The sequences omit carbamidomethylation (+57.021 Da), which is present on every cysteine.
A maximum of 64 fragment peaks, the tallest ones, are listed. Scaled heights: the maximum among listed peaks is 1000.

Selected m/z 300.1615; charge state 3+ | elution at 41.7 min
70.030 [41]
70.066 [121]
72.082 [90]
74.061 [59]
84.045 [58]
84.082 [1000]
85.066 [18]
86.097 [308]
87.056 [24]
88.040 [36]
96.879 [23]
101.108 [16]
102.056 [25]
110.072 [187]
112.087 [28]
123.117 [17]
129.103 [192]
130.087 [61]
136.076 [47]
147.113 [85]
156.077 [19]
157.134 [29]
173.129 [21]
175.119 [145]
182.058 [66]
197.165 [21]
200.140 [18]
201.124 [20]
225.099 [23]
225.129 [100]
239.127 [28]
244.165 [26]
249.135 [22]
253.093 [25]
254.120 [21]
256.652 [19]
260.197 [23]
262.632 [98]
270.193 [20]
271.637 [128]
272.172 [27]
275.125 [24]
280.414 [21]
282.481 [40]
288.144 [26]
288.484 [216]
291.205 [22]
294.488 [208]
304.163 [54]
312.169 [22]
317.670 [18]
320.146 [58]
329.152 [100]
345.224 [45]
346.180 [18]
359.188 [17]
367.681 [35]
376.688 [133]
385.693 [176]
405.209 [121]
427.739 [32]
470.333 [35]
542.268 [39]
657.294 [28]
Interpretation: KLDHTER
Chance of being right: 0.90
Could also be: none close
PTMs: none
Molecular formula: C37H63N13O13
Calculated mass: 897.4668 Da
Bonds covered: 6 of 6
Protein match: Eukaryotic translation initiation factor 3 subunit A (RPG1, P38249)
Location: 722-728
Ions assigned: 74.061 [imm. T], 84.045 [imm. E-18], 84.082 [imm. K-17], 86.097 [imm. L/I], 88.040 [imm. D], 101.108 [a1], 102.056 [imm. E], 110.072 [imm. H], 112.087 [imm. R-17], 175.119 [y1], 239.127 [b4-17(2+)], 262.632 [y4-18(2+)], 271.637 [y4(2+)], 294.488 [precursor-17(3+)], 304.163 [y2], 320.146 [y5-18(2+)], 329.152 [y5(2+)], 376.688 [y6-18(2+)], 385.693 [y6(2+)], 405.209 [y3], 542.268 [y4], 657.294 [y5]

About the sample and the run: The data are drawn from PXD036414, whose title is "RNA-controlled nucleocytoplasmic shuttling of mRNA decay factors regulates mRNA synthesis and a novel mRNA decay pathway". The sample comes from Saccharomyces cerevisiae. Sample details: treatment: anti-FLAG pull-down (bait Xrn1-FLAG); extract: SDS-PAGE in-gel tryptic digest. Enzyme: trypsin. Acquisition: HCD on Q Exactive.